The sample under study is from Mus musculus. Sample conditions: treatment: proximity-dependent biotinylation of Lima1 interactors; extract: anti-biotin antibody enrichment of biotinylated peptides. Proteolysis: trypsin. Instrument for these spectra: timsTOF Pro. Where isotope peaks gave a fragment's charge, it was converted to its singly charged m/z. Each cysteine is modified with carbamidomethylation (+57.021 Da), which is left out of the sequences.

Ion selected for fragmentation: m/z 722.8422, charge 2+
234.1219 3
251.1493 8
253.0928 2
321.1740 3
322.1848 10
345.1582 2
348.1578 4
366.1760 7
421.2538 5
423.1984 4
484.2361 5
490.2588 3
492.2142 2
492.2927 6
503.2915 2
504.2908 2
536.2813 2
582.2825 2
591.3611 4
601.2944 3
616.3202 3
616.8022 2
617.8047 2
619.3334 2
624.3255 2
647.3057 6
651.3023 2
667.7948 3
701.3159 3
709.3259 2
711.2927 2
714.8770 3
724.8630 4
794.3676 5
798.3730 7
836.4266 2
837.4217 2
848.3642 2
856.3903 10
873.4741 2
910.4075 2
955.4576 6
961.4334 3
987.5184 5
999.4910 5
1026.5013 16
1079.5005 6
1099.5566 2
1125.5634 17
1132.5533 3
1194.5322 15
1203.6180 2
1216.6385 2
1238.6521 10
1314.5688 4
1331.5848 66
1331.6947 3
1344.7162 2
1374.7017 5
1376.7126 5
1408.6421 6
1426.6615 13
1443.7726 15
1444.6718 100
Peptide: IHDGLDFYYSSK - 99%
PTMs: none
Molecular formula: C67H93N15O21
Monoisotopic mass: 1443.6670 Da
Mass error: +1.9 ppm
Matched intensity: 53%
Backbone bonds with an ion: 9 of 11
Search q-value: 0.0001
Cleavage: one end was not made by the enzyme
Fragment assignments:
m/z 251.1493: b2
m/z 321.1740: y3
m/z 366.1760: b3
m/z 423.1984: b4
m/z 484.2361: y4
m/z 536.2813: b5
m/z 647.3057: y5
m/z 651.3023: b6
m/z 794.3676: y6
m/z 798.3730: b7
m/z 961.4334: b8
m/z 1079.5005: y9
m/z 1194.5322: y10
m/z 1314.5688: y11-NH3
m/z 1331.5848: y11
m/z 1444.6718: prec